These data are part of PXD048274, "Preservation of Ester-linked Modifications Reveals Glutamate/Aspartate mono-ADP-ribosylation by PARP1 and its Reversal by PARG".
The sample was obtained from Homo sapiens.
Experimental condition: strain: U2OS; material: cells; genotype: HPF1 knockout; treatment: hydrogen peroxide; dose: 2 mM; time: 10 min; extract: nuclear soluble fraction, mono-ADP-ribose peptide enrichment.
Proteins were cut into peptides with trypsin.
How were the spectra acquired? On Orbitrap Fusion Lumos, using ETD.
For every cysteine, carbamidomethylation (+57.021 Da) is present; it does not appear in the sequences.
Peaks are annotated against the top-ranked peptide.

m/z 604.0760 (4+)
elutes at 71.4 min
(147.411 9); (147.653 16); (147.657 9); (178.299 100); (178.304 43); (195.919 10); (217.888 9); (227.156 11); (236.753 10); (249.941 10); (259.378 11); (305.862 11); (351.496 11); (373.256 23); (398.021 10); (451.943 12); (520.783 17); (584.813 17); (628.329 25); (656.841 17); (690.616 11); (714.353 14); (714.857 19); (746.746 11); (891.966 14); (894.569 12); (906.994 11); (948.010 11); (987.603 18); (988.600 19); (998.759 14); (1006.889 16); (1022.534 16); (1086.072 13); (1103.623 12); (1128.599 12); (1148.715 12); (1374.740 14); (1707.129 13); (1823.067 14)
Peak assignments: 520.783: z9^2; 584.813: z10^2 +Q; 628.329: z11^2 +S; 656.841: z12^2 +G; 714.353: z13^2 +D; 948.010: z17^2; 373.256: c4; 987.603: c9; 1374.740: c13; 1128.599: c21^2; 714.857: z13^2 13C; 988.600: c9 13C
First choice: AGVKM(+15.99)ILIQDGSQNTNVDKPLR 0.90
Calculated mass: 2412.2795 Da; Bond coverage: 8 of 21; Protein match: Far upstream element-binding protein 2 (KHSRP, Q92945); Species: Homo sapiens